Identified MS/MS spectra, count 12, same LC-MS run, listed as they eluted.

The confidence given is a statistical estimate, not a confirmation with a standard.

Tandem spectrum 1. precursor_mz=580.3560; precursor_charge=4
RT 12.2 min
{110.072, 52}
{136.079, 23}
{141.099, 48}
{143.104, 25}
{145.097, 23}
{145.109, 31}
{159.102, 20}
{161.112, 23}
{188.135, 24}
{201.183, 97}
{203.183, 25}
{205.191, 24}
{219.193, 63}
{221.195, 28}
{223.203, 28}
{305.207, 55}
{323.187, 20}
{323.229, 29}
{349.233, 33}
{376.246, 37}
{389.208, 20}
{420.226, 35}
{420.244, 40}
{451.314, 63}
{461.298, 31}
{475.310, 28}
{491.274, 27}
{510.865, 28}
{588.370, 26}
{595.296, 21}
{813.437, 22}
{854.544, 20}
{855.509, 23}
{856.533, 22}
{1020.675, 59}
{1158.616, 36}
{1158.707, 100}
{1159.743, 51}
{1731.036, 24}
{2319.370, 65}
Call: [+304.2054]-AVIK[+304.2054]PVTAVQDHK[+304.2054] - 90%
Mods: an iTRAQ 8-plex tag on the N-terminus, an iTRAQ 8-plex tag on K4 and an iTRAQ 8-plex tag on K13
Error: -13.0 ppm
Cleavages seen: 4 of 12
Source protein: UspA domain-containing protein (Ahy_A03g014862, A0A445DYS8)
Peak identities: 451.314 [y1] | 588.370 [y2] | 376.246 [b1] | 475.310 [b2] | 1731.036 [b11] | 813.437 [y4-H2O] | 110.072 [imm. H] | 305.207 [cleaved tag]

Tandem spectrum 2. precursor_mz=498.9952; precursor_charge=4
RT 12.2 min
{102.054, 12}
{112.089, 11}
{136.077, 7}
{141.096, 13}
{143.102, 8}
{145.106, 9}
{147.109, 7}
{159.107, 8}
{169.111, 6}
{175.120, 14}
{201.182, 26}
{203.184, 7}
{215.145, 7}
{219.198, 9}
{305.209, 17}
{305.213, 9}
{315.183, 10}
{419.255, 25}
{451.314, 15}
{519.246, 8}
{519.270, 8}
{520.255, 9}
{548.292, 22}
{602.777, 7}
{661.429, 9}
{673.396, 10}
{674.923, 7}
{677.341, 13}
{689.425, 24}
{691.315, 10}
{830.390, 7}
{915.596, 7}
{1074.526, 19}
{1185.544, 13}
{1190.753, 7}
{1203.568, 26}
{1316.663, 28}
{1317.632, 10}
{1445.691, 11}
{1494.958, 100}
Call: [+304.2054]-NEELENLRGDGTGER - 99%
Mods: an iTRAQ 8-plex tag on the N-terminus
Error: -14.9 ppm
Cleavages seen: 7 of 14
Peak identities: 175.120 [y1] | 519.246 [y5] | 1074.526 [y10] | 1203.568 [y11] | 1316.663 [y12] | 1445.691 [y13] | 419.255 [b1] | 548.292 [b2] | 677.341 [b3] | 1185.544 [y11-H2O] | 102.054 [imm. E] | 305.213 [cleaved tag]

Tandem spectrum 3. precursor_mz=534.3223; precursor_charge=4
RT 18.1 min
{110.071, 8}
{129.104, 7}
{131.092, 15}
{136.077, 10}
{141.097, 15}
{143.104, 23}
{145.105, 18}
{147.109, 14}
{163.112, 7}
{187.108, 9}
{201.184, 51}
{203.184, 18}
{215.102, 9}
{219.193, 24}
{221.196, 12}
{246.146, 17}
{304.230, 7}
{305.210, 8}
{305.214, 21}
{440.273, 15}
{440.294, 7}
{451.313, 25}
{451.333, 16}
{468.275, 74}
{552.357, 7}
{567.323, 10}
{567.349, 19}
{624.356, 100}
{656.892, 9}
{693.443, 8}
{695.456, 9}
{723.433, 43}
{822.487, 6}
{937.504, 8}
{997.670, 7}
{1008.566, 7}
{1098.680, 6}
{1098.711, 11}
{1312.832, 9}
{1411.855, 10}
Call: [+304.2054]-YVGVVDVTNK[+304.2054]K[+304.2054] - 99%
Mods: an iTRAQ 8-plex tag on the N-terminus, an iTRAQ 8-plex tag on K10 and an iTRAQ 8-plex tag on K11
Error: -15.2 ppm
Cleavages seen: 8 of 10
Peak identities: 451.313 [y1] | 997.670 [y3] | 1098.711 [y4] | 1411.855 [y7] | 468.275 [b1] | 567.349 [b2] | 624.356 [b3] | 723.433 [b4] | 822.487 [b5] | 440.273 [a1] | 187.108 [internal VD-CO] | 215.102 [internal VD] | 136.077 [imm. Y] | 305.214 [cleaved tag]

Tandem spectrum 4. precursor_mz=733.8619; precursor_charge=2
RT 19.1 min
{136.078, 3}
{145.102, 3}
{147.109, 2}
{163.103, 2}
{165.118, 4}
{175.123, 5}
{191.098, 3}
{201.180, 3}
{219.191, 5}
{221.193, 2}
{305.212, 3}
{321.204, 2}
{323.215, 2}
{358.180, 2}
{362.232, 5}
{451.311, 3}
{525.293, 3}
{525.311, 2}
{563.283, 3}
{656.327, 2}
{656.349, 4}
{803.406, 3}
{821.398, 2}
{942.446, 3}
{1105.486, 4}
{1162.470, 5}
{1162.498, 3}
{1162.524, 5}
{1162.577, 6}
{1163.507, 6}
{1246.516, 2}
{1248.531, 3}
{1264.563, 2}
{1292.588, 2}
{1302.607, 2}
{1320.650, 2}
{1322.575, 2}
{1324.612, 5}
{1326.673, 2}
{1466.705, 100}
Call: [+304.2054]-GYMFTTSAER - 90%
Mods: an iTRAQ 8-plex tag on the N-terminus
Error: -5.8 ppm
Cleavages seen: 6 of 9
Peak identities: 563.283 [y5] | 942.446 [y8] | 1105.486 [y9] | 362.232 [b1] | 525.293 [b2] | 656.327 [b3] | 803.406 [b4] | 1292.588 [b9] | 1466.705 [precursor] | 136.078 [imm. Y] | 305.212 [cleaved tag]

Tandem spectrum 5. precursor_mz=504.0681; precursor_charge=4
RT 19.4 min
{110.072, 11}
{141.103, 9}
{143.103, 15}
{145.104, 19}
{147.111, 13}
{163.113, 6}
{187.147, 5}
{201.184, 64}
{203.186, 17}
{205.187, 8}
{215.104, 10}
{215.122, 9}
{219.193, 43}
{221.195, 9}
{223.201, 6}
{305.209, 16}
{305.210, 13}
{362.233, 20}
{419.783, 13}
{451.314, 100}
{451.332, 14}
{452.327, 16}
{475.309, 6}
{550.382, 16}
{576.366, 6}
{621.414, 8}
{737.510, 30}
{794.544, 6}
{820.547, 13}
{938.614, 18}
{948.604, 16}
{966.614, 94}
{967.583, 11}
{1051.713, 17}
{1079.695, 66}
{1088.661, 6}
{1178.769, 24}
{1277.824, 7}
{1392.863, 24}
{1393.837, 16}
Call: [+304.2054]-K[+304.2054]TQLVVDAVK[+304.2054] - 99%
Mods: an iTRAQ 8-plex tag on the N-terminus, an iTRAQ 8-plex tag on K1 and an iTRAQ 8-plex tag on K10
Error: -16.3 ppm
Cleavages seen: 9 of 9
Peak identities: 451.314 [y1] | 550.382 [y2] | 621.414 [y3] | 737.510 [b1] | 419.783 [b2^2] | 966.614 [b3] | 1079.695 [b4] | 1178.769 [b5] | 1277.824 [b6] | 1392.863 [b7] | 820.547 [b2-H2O] | 948.604 [b3-H2O] | 938.614 [a3] | 305.210 [cleaved tag]

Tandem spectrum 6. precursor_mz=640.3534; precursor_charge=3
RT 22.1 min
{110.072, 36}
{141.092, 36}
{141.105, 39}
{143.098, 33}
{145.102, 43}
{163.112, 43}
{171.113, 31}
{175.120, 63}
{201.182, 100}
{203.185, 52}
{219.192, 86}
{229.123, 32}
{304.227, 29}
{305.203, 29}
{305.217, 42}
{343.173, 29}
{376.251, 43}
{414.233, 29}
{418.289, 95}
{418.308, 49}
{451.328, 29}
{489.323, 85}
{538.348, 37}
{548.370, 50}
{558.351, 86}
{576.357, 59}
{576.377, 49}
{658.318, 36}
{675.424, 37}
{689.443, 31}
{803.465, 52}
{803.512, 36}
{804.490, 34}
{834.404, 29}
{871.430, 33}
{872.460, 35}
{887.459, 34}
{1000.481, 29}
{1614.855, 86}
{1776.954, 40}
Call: [+304.2054]-LASINVENVETNRR - 90%
Mods: an iTRAQ 8-plex tag on the N-terminus
Error: -8.1 ppm
Cleavages seen: 4 of 13
Peak identities: 175.120 [y1] | 418.289 [b1] | 576.357 [b3] | 689.443 [b4] | 658.318 [y5-NH3] | 871.430 [y7-NH3] | 1000.481 [y8-NH3] | 558.351 [b3-H2O] | 548.370 [a3] | 414.233 [internal SINV]

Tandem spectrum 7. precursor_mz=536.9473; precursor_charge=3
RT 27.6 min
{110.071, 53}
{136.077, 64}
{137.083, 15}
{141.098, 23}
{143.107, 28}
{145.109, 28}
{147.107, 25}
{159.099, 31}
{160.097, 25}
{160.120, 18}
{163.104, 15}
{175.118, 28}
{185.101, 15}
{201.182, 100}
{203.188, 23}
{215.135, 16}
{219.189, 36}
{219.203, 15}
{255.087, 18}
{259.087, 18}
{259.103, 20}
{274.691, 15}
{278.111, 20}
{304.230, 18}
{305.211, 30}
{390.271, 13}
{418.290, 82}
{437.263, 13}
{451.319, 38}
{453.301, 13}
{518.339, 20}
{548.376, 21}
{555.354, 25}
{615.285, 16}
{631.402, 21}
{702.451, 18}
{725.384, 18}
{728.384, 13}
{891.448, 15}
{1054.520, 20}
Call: [+304.2054]-LHYYLYNYR - 99%
Mods: an iTRAQ 8-plex tag on the N-terminus
Error: -12.6 ppm
Cleavages seen: 6 of 8
Peak identities: 175.118 [y1] | 615.285 [y4] | 728.384 [y5] | 891.448 [y6] | 1054.520 [y7] | 418.290 [b1] | 555.354 [b2] | 110.071 [imm. H] | 136.077 [imm. Y] | 305.211 [cleaved tag]

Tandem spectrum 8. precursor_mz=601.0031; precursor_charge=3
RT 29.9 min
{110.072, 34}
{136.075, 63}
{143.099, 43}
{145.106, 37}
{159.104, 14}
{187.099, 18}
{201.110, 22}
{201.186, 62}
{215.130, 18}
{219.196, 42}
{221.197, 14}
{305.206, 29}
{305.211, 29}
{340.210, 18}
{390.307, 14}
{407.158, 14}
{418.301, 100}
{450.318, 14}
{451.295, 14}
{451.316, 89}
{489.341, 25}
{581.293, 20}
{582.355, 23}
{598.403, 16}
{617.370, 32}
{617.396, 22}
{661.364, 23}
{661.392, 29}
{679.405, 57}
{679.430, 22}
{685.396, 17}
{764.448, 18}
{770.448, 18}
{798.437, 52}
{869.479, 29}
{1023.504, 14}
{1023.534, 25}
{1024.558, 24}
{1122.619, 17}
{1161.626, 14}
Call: [+304.2054]-IAQFGSDVPMK[+304.2054] - 99%
Mods: an iTRAQ 8-plex tag on the N-terminus and an iTRAQ 8-plex tag on K11
Error: -10.6 ppm
Cleavages seen: 8 of 10
Source protein: Glucose and ribitol dehydrogenase (Ahy_A06g027410, A0A445CNJ4)
Peak identities: 451.316 [y1] | 582.355 [y2] | 679.405 [y3] | 340.210 [y3^2] | 418.301 [b1] | 489.341 [b2] | 617.396 [b3] | 764.448 [b4] | 1023.534 [b7] | 1122.619 [b8] | 390.307 [a1] | 407.158 [internal FGSD] | 305.211 [cleaved tag]

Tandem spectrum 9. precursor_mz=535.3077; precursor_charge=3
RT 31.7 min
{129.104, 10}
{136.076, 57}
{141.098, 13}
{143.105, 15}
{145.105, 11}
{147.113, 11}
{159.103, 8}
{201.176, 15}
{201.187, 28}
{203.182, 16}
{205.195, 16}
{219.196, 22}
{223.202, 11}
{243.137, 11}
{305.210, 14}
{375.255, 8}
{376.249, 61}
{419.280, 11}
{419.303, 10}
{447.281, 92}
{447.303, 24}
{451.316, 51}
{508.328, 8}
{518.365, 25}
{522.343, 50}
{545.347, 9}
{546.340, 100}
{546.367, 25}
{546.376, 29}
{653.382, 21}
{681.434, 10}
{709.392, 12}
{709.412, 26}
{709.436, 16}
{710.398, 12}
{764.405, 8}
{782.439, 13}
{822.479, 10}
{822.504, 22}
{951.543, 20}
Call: [+304.2054]-AAVYLEMAK[+304.2054] - 99%
Mods: an iTRAQ 8-plex tag on the N-terminus and an iTRAQ 8-plex tag on K9
Error: -15.7 ppm
Cleavages seen: 6 of 8
Source protein: STI1 domain-containing protein (Ahy_B01g053858, A0A445ASP6)
Peak identities: 451.316 [y1] | 782.439 [y4] | 376.249 [b1] | 447.281 [b2] | 709.412 [b4] | 822.504 [b5] | 951.543 [b6] | 518.365 [a3] | 136.076 [imm. Y] | 305.210 [cleaved tag]

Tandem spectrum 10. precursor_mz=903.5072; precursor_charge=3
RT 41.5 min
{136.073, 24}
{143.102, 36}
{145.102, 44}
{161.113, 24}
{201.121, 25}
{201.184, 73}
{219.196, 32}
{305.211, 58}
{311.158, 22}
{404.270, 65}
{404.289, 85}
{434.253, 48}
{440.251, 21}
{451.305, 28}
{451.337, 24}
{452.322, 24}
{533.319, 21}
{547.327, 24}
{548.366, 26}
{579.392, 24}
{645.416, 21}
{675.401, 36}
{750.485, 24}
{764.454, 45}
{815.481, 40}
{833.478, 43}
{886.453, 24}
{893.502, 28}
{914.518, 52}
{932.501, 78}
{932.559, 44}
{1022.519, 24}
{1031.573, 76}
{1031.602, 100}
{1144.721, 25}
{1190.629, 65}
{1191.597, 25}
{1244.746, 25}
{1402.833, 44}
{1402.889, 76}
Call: [+304.2054]-EIQGTVVLVFQPAEEGGAGAK[+304.2054] - 90%
Mods: an iTRAQ 8-plex tag on the N-terminus and an iTRAQ 8-plex tag on K21
Error: -0.3 ppm
Cleavages seen: 7 of 20
Peak identities: 764.454 [y6] | 893.502 [y7] | 1190.629 [y10] | 434.253 [b1] | 675.401 [b3] | 833.478 [b5] | 1031.602 [b7] | 914.518 [b6-H2O] | 305.211 [cleaved tag]

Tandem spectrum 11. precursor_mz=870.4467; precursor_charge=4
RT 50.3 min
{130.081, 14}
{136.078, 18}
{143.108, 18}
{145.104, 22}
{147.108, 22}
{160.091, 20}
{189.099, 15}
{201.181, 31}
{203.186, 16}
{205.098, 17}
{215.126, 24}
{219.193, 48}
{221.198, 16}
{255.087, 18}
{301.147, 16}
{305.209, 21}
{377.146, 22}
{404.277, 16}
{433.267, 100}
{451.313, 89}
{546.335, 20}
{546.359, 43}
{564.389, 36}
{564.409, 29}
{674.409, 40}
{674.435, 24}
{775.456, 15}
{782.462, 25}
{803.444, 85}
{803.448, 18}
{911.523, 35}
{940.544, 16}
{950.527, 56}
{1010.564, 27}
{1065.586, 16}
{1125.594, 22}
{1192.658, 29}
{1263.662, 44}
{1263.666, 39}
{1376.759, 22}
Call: [+304.2054]-QIQEFGGQALTFGGDVSNEADVESMIK[+304.2054] - 90%
Mods: an iTRAQ 8-plex tag on the N-terminus and an iTRAQ 8-plex tag on K27
Error: +0.9 ppm
Cleavages seen: 12 of 26
Peak identities: 451.313 [y1] | 564.409 [y2] | 782.462 [y4] | 911.523 [y5] | 1125.594 [y7] | 433.267 [b1] | 546.359 [b2] | 674.409 [b3] | 803.448 [b4] | 950.527 [b5] | 1263.662 [b9] | 1376.759 [b10] | 775.456 [a4] | 205.098 [internal FG] | 301.147 [internal VSN] | 377.146 [internal FGGD] | 305.209 [cleaved tag]

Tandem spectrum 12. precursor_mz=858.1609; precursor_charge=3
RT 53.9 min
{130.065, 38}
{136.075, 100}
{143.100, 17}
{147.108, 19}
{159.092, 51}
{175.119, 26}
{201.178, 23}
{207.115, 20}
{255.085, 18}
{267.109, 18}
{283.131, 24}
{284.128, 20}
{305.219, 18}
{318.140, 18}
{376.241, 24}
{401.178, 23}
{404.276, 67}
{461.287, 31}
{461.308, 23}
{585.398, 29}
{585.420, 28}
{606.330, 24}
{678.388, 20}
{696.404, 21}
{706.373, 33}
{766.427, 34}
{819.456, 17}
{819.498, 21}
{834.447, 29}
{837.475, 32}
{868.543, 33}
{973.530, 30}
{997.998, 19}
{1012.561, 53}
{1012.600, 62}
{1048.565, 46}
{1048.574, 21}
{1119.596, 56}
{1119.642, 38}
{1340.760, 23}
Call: [+304.2054]-ALC[+57.0215]GLTAGAIGATVGSPADLALIR - 90%
Mods: an iTRAQ 8-plex tag on the N-terminus and carbamidomethylation on C3
Error: +9.6 ppm
Cleavages seen: 8 of 23
Peak identities: 175.119 [y1] | 585.398 [y5] | 1012.561 [y10] | 376.241 [b1] | 706.373 [b4] | 819.456 [b5] | 1048.574 [b8] | 1119.596 [b9] | 973.530 [b7-H2O]

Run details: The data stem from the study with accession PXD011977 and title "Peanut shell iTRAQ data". The sample comes from Arachis hypogaea. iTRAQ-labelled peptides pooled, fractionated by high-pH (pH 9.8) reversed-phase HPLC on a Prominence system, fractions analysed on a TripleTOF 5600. Enzyme: trypsin. Data acquired on TripleTOF 5600.